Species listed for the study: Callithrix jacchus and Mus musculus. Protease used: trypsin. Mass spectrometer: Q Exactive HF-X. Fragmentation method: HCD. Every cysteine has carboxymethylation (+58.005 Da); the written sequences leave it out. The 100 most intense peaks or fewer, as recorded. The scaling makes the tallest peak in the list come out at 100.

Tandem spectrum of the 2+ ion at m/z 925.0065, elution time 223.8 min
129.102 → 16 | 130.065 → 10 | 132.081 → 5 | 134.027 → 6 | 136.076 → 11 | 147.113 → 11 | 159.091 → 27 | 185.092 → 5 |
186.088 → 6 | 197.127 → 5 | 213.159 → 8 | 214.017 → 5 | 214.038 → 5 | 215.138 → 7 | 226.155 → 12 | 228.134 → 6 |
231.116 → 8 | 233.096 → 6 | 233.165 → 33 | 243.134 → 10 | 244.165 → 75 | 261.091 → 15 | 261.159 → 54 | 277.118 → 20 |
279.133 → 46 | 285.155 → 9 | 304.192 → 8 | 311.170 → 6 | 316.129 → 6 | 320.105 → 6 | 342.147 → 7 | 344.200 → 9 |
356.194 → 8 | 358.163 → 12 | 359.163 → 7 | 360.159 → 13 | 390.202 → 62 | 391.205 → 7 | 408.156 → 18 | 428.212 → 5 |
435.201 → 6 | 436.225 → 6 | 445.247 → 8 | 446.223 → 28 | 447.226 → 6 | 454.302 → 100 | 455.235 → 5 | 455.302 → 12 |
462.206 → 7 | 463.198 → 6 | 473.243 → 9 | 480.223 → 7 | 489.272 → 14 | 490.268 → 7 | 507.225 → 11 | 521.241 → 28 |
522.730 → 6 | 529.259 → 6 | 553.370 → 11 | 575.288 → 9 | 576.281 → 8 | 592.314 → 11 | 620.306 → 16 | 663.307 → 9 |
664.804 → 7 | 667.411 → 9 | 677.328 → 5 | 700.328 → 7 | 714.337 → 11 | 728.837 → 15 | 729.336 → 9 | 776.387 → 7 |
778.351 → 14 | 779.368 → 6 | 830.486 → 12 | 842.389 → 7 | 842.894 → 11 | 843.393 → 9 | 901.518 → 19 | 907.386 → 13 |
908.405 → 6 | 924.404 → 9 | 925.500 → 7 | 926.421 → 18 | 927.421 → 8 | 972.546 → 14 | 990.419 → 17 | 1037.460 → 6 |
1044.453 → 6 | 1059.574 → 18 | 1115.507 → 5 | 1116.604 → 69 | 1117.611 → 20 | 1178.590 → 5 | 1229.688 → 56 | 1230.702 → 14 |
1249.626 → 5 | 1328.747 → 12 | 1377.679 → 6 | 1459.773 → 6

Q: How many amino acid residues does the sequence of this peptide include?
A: Residues: 17.

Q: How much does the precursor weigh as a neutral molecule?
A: By the relation M = (m/z − 1.00728) × 2, M is 1847.998 Da.

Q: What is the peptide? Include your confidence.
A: LFEMVLGSAAYNVPLPK
Confidence: 0.90

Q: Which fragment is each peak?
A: 147.113 y1 +K, 244.165 y2 +P, 454.302 y4 +PL, 553.370 y5 +V, 667.411 y6 +N, 901.518 y8 +AY, 972.546 y9 +A, 1059.574 y10 +S, 1116.604 y11 +G, 1229.688 y12 +L, 1328.747 y13 +V, 261.159 b2 +LF, 390.202 b3 +E, 521.241 b4 +M, 620.306 b5 +V, 129.102 y1-18, 226.155 y2-18, 1377.679 b13-18, 233.165 a2, 592.314 a5, 197.127 int(VP), 213.159 int(VL), 231.116 int(MV), 233.096 int(EM-28), 261.091 int(EM), 277.118 int(FE), 311.170 int(NVP), 342.147 int(EMV-18), 344.200 int(MVL), 360.159 int(EMV), 408.156 int(FEM), 473.243 int(EMVL), 507.225 int(FEMV), 136.076 imm Y, 391.205 b3+i, 455.302 y4+i, 1117.611 y11+i, 1230.702 y12+i

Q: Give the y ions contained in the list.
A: y1, y2, y4, y5, y6, y8, y9, y10, y11, y12 and y13.

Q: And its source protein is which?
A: MICOS complex subunit MIC60 (IMMT, U3CNY6, Callithrix jacchus), residues 85 to 101.

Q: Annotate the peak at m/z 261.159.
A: Identity of m/z 261.159: b2 - the first 2 residues (LF), charge 1+.

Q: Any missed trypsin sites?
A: It has none.